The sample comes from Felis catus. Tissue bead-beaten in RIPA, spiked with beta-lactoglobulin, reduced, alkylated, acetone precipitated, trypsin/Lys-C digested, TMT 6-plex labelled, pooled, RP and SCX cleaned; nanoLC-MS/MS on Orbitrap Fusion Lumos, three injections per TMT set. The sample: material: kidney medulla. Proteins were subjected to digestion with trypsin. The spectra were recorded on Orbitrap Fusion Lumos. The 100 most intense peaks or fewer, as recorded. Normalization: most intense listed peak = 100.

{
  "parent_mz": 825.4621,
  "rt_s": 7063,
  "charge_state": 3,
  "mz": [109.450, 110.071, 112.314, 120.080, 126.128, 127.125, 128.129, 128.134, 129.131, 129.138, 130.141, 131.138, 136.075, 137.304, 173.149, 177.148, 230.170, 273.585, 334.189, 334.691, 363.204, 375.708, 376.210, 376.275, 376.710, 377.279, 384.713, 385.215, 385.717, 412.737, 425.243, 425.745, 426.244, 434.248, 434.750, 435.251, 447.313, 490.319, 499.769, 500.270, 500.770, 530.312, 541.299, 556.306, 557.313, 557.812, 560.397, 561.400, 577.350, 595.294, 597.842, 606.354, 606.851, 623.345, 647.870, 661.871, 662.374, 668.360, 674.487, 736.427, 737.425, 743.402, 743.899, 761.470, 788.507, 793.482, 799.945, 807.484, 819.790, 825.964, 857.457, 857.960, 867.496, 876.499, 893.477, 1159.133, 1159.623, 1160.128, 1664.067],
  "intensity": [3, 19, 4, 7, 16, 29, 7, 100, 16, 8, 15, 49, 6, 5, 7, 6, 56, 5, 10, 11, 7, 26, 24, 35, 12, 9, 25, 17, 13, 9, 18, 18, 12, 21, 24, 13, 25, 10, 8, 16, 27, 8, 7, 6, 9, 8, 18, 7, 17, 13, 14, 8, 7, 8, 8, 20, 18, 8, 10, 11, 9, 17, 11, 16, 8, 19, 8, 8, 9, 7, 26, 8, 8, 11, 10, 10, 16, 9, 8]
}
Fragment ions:
376.275 → y1
490.319 → y2
577.350 → y3
761.470 → y5
876.499 → y6
595.294 → b3
541.299 → b5(2+)
597.842 → b6(2+)
661.871 → b7(2+)
743.402 → b8(2+)
799.945 → b9(2+)
857.457 → b10(2+)
819.790 → precursor-NH3(3+)
136.075 → imm(Y)
230.170 → whole tag
126.128 → reporter ion
127.125 → reporter ion
128.129 → reporter ion
128.134 → reporter ion
129.131 → reporter ion
129.138 → reporter ion
130.141 → reporter ion
131.138 → reporter ion
377.279 → y1 isotope
662.374 → b7(2+) isotope
743.899 → b8(2+) isotope
857.960 → b10(2+) isotope
Best candidate: (tmt)-YSDK(tmt)ELQYIDAISNK(tmt) (99%)
Molecular formula: C103[13C]12H183N22[15N]3O34
Theoretical neutral mass: 2473.3673 Da
Precursor mass error: -1.1 ppm
Bonds covered: 10 of 14
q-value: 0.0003
Source protein: BAR/IMD domain-containing adapter protein 2 (BAIAP2, A0ABI7ZSN9)
Position in protein: 157-171
Protein's organism: Felis catus
Precursor neutral mass: 2473.364 Da